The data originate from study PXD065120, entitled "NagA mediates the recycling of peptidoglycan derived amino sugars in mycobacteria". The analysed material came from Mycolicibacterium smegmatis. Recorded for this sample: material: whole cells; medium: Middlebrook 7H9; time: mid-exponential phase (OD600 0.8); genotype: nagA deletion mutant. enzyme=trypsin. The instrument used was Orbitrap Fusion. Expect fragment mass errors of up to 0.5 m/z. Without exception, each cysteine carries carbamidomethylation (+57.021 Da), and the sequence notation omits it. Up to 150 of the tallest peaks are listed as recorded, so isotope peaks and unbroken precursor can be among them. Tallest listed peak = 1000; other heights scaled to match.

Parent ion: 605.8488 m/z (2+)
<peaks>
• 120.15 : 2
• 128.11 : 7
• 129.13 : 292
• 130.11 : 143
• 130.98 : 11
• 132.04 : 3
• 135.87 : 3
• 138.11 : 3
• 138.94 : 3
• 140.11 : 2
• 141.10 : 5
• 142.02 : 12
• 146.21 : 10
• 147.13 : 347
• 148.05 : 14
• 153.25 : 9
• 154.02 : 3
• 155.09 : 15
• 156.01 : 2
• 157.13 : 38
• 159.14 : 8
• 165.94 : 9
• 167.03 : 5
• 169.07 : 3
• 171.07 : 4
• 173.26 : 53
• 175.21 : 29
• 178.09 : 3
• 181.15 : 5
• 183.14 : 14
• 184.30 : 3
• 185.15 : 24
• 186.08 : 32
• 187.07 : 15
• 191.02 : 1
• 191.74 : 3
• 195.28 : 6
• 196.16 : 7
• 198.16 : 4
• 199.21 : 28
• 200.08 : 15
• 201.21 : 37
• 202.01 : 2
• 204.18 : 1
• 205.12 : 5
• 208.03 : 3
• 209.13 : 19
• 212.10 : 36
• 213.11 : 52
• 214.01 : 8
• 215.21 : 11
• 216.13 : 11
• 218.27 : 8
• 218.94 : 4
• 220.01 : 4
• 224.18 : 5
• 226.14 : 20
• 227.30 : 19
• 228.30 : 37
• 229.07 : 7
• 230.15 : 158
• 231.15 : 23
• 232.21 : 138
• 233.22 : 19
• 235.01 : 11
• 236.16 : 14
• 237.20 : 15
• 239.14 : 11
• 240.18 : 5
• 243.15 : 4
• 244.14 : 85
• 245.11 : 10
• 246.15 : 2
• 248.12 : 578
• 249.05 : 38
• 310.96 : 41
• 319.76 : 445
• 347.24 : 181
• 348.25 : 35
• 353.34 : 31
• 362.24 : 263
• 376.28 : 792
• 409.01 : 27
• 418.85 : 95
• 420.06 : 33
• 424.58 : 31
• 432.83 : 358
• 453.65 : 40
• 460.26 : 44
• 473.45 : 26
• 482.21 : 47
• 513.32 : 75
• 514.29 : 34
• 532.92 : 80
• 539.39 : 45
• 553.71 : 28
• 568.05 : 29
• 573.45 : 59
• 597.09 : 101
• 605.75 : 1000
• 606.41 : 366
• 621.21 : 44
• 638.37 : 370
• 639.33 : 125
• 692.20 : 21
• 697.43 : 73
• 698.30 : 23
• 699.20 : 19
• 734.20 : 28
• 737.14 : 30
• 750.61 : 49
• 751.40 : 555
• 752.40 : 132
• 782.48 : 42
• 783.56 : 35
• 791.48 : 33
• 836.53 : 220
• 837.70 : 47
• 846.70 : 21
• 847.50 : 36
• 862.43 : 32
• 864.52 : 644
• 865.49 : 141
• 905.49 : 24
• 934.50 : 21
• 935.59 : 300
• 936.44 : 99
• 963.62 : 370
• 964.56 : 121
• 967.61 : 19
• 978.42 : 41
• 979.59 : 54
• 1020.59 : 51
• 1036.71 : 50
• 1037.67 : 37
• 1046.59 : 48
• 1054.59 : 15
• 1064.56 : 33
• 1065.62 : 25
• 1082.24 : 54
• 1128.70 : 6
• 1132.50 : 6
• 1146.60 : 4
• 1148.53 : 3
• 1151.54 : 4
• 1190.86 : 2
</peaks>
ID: RAHGTDIIVTK, 0.99
PTMs: none
Error: +0.1 ppm
Bond coverage: 6 of 10
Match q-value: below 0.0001
From protein: UPF0336 protein MSMEG_1340 (MSMEG_1340, A0QS40)
Assigned peaks:
147.13  y1
248.12  y2
460.26  y4
573.45  y5
228.30  b2
638.37  b6
319.76  b6(2+)
751.40  b7
376.28  b7(2+)
864.52  b8
432.83  b8(2+)
963.62  b9
1064.56  b10
532.92  b10(2+)
230.15  y2-18
621.21  b6-17
847.50  b8-17
1046.59  b10-18
836.53  a8
129.13  a1 or y1-18
347.24  y3 or b3-18
597.09  p-18(2+)
639.33  b6+i
752.40  b7+i
865.49  b8+i
964.56  b9+i
1065.62  b10+i